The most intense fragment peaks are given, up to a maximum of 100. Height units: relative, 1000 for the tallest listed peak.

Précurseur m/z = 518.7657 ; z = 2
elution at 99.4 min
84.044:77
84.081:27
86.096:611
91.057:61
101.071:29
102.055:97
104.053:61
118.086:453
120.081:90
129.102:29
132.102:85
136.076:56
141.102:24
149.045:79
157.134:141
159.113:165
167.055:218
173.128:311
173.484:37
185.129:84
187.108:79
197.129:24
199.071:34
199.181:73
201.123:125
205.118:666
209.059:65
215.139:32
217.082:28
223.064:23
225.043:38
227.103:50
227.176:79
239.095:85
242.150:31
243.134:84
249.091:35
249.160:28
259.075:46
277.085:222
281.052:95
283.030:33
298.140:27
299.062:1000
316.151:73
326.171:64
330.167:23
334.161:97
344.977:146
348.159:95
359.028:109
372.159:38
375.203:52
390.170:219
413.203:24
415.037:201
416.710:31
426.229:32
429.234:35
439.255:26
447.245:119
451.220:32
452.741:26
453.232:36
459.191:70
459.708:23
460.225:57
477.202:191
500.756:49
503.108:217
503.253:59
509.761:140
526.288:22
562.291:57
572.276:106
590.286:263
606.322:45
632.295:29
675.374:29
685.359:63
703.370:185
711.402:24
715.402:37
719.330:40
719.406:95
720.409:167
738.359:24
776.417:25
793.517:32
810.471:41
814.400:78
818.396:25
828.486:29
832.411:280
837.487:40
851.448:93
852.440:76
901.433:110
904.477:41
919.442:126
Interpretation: SIM(ox)ELLESV
Certainty: confident, 99%
Modified residues: oxidation on M3; Chemical formula: C44H77N9O17S; Monoisotopic mass: 1035.5158 Da; Precursor error: +1.0 ppm; Matched intensity: 55%; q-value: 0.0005; Protein match: Intermembrane lipid transfer protein VPS13A (VPS13A, Q96RL7); Taxon: Homo sapiens; Measured neutral mass: 1035.517 Da
Explained peaks: 118.086: y1, 205.118: y2, 334.161: y3, 447.245: y4, 201.123: b2, 348.159: b3, 477.202: b4, 590.286: b5, 703.370: b6, 832.411: b7, 919.442: b8, 187.108: y2-H2O, 316.151: y3-H2O, 429.234: y4-H2O, 818.396: y7-H2O, 413.203: b4-CH4SO, 459.191: b4-H2O, 526.288: b5-CH4SO, 572.276: b5-H2O, 685.359: b6-H2O, 814.400: b7-H2O, 901.433: b8-H2O, 173.128: a2, 562.291: a5, 675.374: a6, 509.761: precursor-H2O^2, 199.071: int(ES-H2O), 199.181: int(LL-CO), 215.139: int(EL-CO), 217.082: int(ES), 227.176: int(LL), 243.134: int(EL), 249.091: int(M(ox)E-CO), 259.075: int(M(ox)E-H2O), 277.085: int(M(ox)E), 330.167: int(LES), 372.159: int(IM(ox)E-H2O), 390.170: int(IM(ox)E), 503.253: int(IM(ox)EL), 84.044: E-H2O immonium, 86.096: L/I immonium, 102.055: E immonium, 104.053: M immonium

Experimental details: Sample organism: Homo sapiens. Sample conditions: run type: fraction series; strain: SK-N-MC expressing HLA-A*02:01; material: cells; health: Ewing sarcoma; treatment: interferon gamma; dose: 100 IU/mL; time: 24 h; extract: HLA class I peptides (bb7.2 immunoprecipitation); fraction: 1. The peptides under study were measured in the absence of a protease digestion step. Spectra were recorded on Orbitrap Fusion using HCD fragmentation.